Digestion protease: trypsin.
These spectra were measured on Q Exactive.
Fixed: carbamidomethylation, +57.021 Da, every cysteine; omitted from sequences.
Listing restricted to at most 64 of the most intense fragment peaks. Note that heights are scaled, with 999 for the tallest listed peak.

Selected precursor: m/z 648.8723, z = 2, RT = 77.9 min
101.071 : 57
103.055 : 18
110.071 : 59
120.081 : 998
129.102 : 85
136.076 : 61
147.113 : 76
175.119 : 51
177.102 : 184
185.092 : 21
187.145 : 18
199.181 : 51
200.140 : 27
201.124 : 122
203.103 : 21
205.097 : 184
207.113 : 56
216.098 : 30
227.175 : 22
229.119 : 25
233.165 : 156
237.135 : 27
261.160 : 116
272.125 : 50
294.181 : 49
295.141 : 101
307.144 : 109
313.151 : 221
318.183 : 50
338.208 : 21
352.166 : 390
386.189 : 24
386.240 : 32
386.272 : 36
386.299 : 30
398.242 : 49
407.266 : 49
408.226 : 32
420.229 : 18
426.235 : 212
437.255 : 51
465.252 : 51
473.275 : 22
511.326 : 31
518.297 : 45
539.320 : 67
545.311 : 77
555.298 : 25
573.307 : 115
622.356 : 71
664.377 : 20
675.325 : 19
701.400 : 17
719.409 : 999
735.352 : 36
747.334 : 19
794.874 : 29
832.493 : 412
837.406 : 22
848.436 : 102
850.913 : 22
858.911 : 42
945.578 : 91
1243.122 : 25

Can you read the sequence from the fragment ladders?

The precursor is at m/z 648.8723, its charge is 2+, and its neutral mass is 1295.730 Da.

y series (read from the C-terminus; start 19.018, water plus a proton):
y1 147.113: +128.095 = K
y2 294.181: +147.068 = F
y3 407.266: +113.085 = L/I
y5 622.356: +215.090 = maybe N + T, or Q + S; order not shown
y6 719.409: +97.053 = P
y7 832.493: +113.084 = L/I
y8 945.578: +113.085 = L/I
Final y -> MH+: 351.16 = a gap, not read here

The b series is read from the N-terminus and starts from a proton (1.007):
b2 205.097: +204.090 = maybe F + G; order not shown
b3 352.166: +147.069 = F
b4 465.252: +113.086 = L/I

The steps fix [gap 204.090]FLLP[gap 215.090]LFK, where a mass stands for residues that they leave open. Leu and Ile weigh the same, so both are written L.

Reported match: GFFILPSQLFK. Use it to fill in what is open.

204.090: GF, 204.090 by calculation
215.090: SQ, 215.091 by calculation
The whole peptide comes to 1295.728 Da, against 1295.730 measured.

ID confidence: confident
Explained peaks: 101.071 Imm-Q; 120.081 Imm-F; 129.102 y1-H2O; 147.113 y1; 177.102 a2; 185.092 internal-PS; 199.181 internal-IL-CO; 205.097 b2; 216.098 internal-SQ; 227.175 internal-IL; 233.165 internal-FI-CO; 261.160 internal-FI; 294.181 y2; 295.141 internal-PSQ-H2O; 313.151 internal-PSQ; 352.166 b3; 407.266 y3; 408.226 internal-FFI; 426.235 internal-LPSQ; 437.255 a4; 465.252 b4; 518.297 y4-NH3; 573.307 internal-PSQLF; 622.356 y5; 701.400 y6-H2O; 719.409 y6; 832.493 y7; 945.578 y8